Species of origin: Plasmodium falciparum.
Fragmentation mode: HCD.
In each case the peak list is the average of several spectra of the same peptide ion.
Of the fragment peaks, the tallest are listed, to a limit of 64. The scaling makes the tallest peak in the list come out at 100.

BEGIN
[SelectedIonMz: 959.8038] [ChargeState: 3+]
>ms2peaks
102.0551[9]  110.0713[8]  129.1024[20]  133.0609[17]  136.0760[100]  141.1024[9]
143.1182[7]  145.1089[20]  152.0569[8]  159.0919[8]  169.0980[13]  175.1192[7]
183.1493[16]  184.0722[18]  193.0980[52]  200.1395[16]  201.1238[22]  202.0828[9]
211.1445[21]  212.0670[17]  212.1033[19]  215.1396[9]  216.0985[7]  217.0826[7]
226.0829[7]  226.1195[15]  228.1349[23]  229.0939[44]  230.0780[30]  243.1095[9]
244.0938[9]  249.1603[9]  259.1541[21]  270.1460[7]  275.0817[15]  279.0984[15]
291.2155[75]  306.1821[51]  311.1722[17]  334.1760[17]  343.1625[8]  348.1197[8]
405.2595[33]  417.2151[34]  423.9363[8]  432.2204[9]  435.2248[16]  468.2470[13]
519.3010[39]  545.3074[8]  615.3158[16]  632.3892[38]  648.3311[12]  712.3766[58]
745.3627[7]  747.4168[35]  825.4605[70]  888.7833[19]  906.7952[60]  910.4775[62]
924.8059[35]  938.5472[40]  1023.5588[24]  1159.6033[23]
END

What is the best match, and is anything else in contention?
{"[+144.1021]-NLPENILC[+57.0215]NNYDSYIYDINNK[+144.1021]": "near certain"}

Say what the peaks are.
291.2155 [y1]; 405.2595 [y2]; 519.3010 [y3]; 632.3892 [y4]; 747.4168 [y5]; 910.4775 [y6]; 1023.5588 [y7]; 259.1541 [b1]; 712.3766 [b5]; 825.4605 [b6]; 938.5472 [b7]; 183.1493 [int. LP-CO]; 200.1395 [int. NI-CO]; 211.1445 [int. LP]; 216.0985 [int. EN-CO]; 226.0829 [int. EN-H2O]; 228.1349 [int. NI]; 229.0939 [int. NN]; 244.0938 [int. EN]; 275.0817 [int. C[+57.0215]N]; 279.0984 [int. YD]; 343.1625 [int. DIN]; 102.0551 [imm(E)]; 136.0760 [imm(Y)]; 145.1089 [whole tag]

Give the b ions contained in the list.
b1, b5, b6 and b7.

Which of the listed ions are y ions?
y1, y2, y3, y4, y5, y6 and y7.

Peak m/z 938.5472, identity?
The identity of the m/z 938.5472 peak is b7: the first 7 residues (NLPENIL), charge 1+.